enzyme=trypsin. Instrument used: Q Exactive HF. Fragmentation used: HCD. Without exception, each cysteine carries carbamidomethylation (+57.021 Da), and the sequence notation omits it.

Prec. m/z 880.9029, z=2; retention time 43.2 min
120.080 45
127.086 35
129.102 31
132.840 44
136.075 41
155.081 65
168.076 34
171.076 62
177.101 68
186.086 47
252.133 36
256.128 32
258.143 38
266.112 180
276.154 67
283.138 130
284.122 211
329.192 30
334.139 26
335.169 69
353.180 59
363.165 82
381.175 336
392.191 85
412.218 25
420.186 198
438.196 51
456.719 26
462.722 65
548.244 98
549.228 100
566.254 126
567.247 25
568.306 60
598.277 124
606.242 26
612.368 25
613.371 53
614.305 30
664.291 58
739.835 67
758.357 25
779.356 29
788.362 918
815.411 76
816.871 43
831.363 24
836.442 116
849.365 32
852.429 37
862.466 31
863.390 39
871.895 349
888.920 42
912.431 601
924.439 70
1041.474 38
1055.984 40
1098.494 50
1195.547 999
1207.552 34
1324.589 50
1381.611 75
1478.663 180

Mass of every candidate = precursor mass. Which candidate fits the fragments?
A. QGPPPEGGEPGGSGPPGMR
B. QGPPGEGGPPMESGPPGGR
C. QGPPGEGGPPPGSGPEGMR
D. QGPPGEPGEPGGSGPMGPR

D, which is QGPPGEPGEPGGSGPMGPR. Matched ions (b and y): 14 for A, 11 for B, 11 for C and 19 for D.

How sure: 99%
Peak labels: 329.192 -> y3, 614.305 -> y6, 758.357 -> y8, 912.431 -> y10, 456.719 -> y10++, 1041.474 -> y11, 1098.494 -> y12, 1195.547 -> y13, 598.277 -> y13++, 1324.589 -> y14, 1381.611 -> y15, 1478.663 -> y16, 739.835 -> y16++, 788.362 -> y17++, 816.871 -> y18++, 186.086 -> b2, 283.138 -> b3, 566.254 -> b6, 849.365 -> b9, 779.356 -> y17-H2O++, 168.076 -> b2-H2O, 266.112 -> b3-NH3, 363.165 -> b4-NH3, 420.186 -> b5-NH3, 548.244 -> b6-H2O, 549.228 -> b6-NH3, 831.363 -> b9-H2O, 871.895 -> precursor-H2O++, 127.086 -> internal-GP-CO, 155.081 -> internal-GP, 252.133 -> internal-GPP, 284.122 -> internal-PGE, 381.175 -> internal-PPGE, 438.196 -> internal-PGEPG